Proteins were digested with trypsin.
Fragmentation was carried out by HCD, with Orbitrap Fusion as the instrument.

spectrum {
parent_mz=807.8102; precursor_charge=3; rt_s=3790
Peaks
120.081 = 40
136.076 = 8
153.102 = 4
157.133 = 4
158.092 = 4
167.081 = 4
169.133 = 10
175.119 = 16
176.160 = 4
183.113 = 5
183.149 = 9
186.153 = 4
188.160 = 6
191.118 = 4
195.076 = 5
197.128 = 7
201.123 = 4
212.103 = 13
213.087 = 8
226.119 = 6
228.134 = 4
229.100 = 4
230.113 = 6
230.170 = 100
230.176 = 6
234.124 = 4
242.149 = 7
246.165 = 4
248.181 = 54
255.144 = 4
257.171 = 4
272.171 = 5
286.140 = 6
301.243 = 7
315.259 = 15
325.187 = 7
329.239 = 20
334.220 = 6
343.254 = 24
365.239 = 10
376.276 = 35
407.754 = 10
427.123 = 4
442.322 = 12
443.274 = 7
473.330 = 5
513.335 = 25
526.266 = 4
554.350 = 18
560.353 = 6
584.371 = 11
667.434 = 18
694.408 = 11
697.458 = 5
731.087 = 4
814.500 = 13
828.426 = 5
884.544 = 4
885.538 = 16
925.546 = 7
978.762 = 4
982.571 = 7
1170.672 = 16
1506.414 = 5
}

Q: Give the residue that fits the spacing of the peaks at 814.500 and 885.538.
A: The residue matching the gap of 71.038 is alanine (A), residue mass 71.037.

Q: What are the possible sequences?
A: {"[TMT6plex]-IPNIFAIGDVVAGPMLAHK[TMT6plex]": "99%"}

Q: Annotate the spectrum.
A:
m/z 120.081: immonium F
m/z 226.119: int(AGP)
m/z 228.134: int(VAG)
m/z 230.170: whole tag
m/z 242.149: int(AIG)
m/z 257.171: y2++
m/z 286.140: int(IGD)
m/z 315.259: a1
m/z 325.187: int(PNI)
m/z 343.254: b1
m/z 376.276: y1
m/z 513.335: y2
m/z 554.350: b3
m/z 584.371: y3
m/z 667.434: b4
m/z 697.458: y4
m/z 814.500: b5
m/z 885.538: b6
m/z 925.546: y6
m/z 982.571: y7
m/z 1170.672: b9